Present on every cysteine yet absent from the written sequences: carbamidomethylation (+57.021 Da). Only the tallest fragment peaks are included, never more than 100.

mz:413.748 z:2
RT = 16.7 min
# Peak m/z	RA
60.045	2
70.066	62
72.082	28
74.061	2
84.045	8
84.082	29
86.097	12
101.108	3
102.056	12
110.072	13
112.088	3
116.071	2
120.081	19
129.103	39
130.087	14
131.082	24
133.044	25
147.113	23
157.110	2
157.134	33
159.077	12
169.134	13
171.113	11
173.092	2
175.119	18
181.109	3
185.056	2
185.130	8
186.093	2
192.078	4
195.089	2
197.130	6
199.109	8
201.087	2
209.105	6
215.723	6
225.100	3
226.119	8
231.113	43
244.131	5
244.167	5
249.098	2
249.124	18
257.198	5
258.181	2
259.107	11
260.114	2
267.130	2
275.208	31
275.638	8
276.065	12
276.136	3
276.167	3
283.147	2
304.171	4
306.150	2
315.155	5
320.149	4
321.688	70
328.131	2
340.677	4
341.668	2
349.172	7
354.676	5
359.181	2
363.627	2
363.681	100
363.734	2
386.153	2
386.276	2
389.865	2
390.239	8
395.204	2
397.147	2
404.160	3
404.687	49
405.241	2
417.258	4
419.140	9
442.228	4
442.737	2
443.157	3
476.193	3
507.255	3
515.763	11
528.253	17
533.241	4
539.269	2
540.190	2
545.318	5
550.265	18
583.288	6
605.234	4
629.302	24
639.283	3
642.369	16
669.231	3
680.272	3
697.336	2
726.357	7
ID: ALPQNKR 85%
PTMs: none
Formula: C35H63N13O10
Share of listed intensity explained: 26%
Cleavages seen: 4 of 6
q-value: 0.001
Order not shown by the fragments: A1-L2, N5-K6
Identified fragments: P immonium = 70.066 | Q-NH3 immonium = 84.045 | K-NH3 immonium = 84.082 | L/I immonium = 86.097 | K immonium = 101.108 | R-NH3 immonium = 112.088 | y1-H2O = 157.110 | a2 = 157.134 | y1 = 175.119 | b2 = 185.130 | y5++ = 321.688 | y3 = 417.258 | b5-NH3 = 507.255 | y4 = 545.318 | y5 = 642.369

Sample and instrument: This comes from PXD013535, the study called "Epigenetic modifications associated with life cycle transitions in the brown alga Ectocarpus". Organism: Ectocarpus siliculosus. Sample conditions: strain: Ec32; material: histones from isolated nuclei; extract: acid-extracted histones, SDS-PAGE gel band, protease digest. The proteins were cleaved with trypsin. The peptide ions were fragmented by HCD; the mass spectrometer was Q Exactive HF-X.